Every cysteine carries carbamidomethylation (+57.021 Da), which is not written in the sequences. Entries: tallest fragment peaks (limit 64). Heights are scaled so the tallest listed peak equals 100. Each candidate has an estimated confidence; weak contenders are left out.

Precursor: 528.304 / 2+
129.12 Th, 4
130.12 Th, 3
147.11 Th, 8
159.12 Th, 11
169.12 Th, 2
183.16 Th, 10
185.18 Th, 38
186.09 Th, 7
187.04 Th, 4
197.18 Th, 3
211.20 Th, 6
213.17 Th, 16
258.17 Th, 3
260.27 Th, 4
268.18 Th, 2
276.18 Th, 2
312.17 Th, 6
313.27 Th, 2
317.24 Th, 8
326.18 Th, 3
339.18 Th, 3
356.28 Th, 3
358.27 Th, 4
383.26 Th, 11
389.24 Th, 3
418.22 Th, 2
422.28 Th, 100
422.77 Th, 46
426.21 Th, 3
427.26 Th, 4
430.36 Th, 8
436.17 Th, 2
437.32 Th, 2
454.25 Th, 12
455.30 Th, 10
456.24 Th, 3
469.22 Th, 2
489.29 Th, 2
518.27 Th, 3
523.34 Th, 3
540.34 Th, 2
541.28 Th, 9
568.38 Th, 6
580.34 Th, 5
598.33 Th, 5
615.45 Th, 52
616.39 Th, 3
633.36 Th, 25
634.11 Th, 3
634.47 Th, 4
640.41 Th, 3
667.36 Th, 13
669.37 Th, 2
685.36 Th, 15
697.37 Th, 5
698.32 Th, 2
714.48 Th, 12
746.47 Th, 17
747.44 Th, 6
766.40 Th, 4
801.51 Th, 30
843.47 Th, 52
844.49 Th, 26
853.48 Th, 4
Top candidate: LVPLDEIEK 99%
Molecular formula: C48H82N10O16 | Monoisotopic mass: 1054.5910 Da | Share of listed intensity explained: 48% | Bonds covered: 7 of 8 | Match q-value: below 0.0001 | Order taken from the database: L1-V2
Fragment annotation: y_1 at 147.11, y_2 at 276.18, y_3 at 389.24, y_4 at 518.27, y_5 at 633.36, y_5 2+ at 317.24, y_6 at 746.47, y_7 at 843.47, y_7 2+ at 422.28, b_2 at 213.17, b_6 at 667.36, y_1-H2O at 129.12, y_2-H2O at 258.17, a_2 at 185.18, y_6 iso1 at 747.44, y_7 iso1 at 844.49

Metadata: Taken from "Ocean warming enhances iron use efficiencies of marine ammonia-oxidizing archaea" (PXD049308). The sample was prepared from Nitrosopumilus maritimus SCM1. Mid-exponential cells; proteins extracted by modified bead-beating method, trypsin digested; LC-MS/MS on Dionex nanoLC coupled to Thermo Orbitrap Fusion. Recorded for this sample: strain: SCM1; material: whole cells; medium: trace metal clean medium with 1 mM ammonia. Proteins were cut into peptides with trypsin. The mass spectrometer was Orbitrap Fusion. The fragment scans are low resolution (about ±0.5 m/z).